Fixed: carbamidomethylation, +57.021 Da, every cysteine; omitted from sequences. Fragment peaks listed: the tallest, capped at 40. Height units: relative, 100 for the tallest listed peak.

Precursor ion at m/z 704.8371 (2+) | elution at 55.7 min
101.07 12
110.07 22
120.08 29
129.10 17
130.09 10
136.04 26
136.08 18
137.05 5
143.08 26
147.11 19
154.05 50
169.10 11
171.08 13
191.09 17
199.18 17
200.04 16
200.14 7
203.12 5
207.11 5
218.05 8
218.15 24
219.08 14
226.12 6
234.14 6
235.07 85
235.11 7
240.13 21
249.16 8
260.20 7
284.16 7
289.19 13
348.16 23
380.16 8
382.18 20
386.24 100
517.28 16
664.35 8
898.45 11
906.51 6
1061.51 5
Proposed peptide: SM[+15.9949]LYSFFMPAAK
Chance of being right: 99%
Other possibilities: none found
Chemical formula: C66H97N13O17S2 | Calculated monoisotopic mass: 1407.6567 Da | Error: +2.1 ppm | Matched intensity: 68% | Source protein: Ubiquitin-like modifier-activating enzyme 1 (UBA1, P22314) | Position in protein: 995-1006 | Species: Homo sapiens | Precursor neutral mass: 1407.660 Da
Fragment ions:
| m/z | ion |
|---|---|
| 386.24 | y4 |
| 235.07 | b2 |
| 120.08 | Imm-F |
| 143.08 | internal AA |
| 218.15 | y2 |
| 348.16 | b3 |
| 240.13 | internal PAA |
| 382.18 | internal SFF |
| 147.11 | y1 |
| 136.08 | Imm-Y |
| 129.10 | y1-H2O |
| 517.28 | y5 |
| 171.08 | b2-CH4SO |
| 289.19 | y3 |
| 169.10 | internal PA |
| 898.45 | y8 |
| 130.09 | y1-NH3 |
| 664.35 | y6 |
| 284.16 | b3-CH4SO |
| 235.11 | internal SF |
| 200.14 | y2-H2O |
| 207.11 | internal SF-CO |
| 1061.51 | y9 |

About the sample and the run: The analysed material came from Homo sapiens. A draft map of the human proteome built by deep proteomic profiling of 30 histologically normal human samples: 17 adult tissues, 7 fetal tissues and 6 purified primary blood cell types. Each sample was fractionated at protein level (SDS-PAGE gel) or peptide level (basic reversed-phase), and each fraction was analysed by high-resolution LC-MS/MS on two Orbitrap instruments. Sample conditions: clinical group: histologically normal; time: adult; material: CD4+ T cells; extract: basic reversed-phase peptide fractionation; method: basic reversed-phase fractionation, LTQ Orbitrap Velos; fraction: 04. The peptide ions were fragmented by HCD.